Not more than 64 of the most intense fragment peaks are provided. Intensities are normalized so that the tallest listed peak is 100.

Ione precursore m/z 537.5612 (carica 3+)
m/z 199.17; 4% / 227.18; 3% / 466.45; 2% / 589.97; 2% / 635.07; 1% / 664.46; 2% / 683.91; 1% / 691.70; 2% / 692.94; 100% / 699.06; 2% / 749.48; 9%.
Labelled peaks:
  692.94 y12++
  749.48 y13++
  227.18 b2+
Best candidate: IIGC(mmts)VC(mmts)DEDSSHIK
Estimated probability: 0.90
Other contenders: none found
Modified residues: methylthio (MMTS) blocking on C4 and methylthio (MMTS) blocking on C6
Elemental formula: C64H107N17O23S4
Calculated mass: 1609.6609 Da
Explained intensity: 87%
Bond coverage: 2 of 13
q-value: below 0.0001
Protein match: Cytochrome c oxidase subunit 5B, mitochondrial (BEMITA_LOCUS4124, A0A9P0A625)
Position in protein: 88-101
Species: Bemisia tabaci
Residues the ladder does not order: G3-K14

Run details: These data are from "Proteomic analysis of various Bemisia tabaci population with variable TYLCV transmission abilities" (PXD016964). This sample is of Bemisia tabaci origin. The sample: material: whole adult insects; medium: cotton seedlings. Proteolytic enzyme: trypsin. Spectra from LTQ Orbitrap Velos. Low-resolution MS/MS; allow 0.5 m/z on fragment masses.